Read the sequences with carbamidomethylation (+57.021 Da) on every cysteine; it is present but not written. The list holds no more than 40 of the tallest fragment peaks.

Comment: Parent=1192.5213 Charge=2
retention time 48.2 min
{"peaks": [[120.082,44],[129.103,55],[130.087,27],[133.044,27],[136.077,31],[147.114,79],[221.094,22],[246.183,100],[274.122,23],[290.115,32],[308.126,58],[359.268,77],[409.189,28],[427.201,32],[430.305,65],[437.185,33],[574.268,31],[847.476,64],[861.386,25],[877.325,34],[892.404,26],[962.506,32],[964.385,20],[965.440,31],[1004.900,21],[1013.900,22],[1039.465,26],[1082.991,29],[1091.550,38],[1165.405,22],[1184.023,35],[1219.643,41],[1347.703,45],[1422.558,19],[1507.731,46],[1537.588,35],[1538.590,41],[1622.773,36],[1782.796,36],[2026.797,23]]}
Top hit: YGSFFCDCGAKEDGSCLALVK [99%]
Mods: only the fixed ones
Formula: C102H154N26O34S3
Monoisotopic mass: 2383.0283 Da
Cleavages seen: 15 of 20
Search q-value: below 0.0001
Residues whose order the peaks leave open: Y1-G2, G9-A10, G14-L17
Labelled peaks: immonium F 120.082, y1-H2O 129.103, y1-NH3 130.087, immonium C(cam) 133.044, immonium Y 136.077, y1 147.114, b2 221.094, y2 246.183, internal-CL 274.122, b3-H2O 290.115, b3 308.126, y3 359.268, y4 430.305, b4-H2O 437.185, y8 847.476, b7 877.325, y9 962.506, y17++ 965.440, y10 1091.550, parent-NH3++ 1184.023, y11 1219.643, y13 1347.703, b12 1422.558, y14 1507.731, b13 1537.588, b13 M+1 1538.590, y15 1622.773, y16 1782.796

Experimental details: Protein cleavage by trypsin. Fragmentation: HCD; instrument: Orbitrap Exploris 480.